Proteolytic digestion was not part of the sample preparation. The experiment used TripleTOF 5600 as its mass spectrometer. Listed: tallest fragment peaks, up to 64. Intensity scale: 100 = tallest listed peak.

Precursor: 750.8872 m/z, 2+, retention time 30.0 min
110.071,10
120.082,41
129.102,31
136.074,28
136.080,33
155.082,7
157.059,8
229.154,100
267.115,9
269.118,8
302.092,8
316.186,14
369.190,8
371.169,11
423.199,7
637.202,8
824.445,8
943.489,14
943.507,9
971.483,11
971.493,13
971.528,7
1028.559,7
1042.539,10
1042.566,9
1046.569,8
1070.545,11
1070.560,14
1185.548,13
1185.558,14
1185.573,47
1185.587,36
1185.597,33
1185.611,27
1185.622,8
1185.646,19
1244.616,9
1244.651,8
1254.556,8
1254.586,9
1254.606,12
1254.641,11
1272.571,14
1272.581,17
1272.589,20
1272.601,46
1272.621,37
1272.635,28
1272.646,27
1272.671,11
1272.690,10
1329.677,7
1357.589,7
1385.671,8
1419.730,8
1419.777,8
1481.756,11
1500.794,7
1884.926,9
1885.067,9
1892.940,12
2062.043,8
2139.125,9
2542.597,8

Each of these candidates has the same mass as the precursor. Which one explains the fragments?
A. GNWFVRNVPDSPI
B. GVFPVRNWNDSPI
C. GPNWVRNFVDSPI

Choose C, GPNWVRNFVDSPI. The b and y ion matches total 6 for A, 5 for B and 10 for C.

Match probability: 0.99
Peaks accounted for:
mz,ion
120.082,imm. F
155.082,b2
229.154,y2
269.118,b3
316.186,y3
824.445,b7
943.489,a8
971.483,b8
1028.559,y9-H2O
1042.566,a9
1046.569,y9
1070.560,b9
1185.573,b10
1244.616,a11
1254.606,b11-H2O
1272.621,b11
1329.677,y11-NH3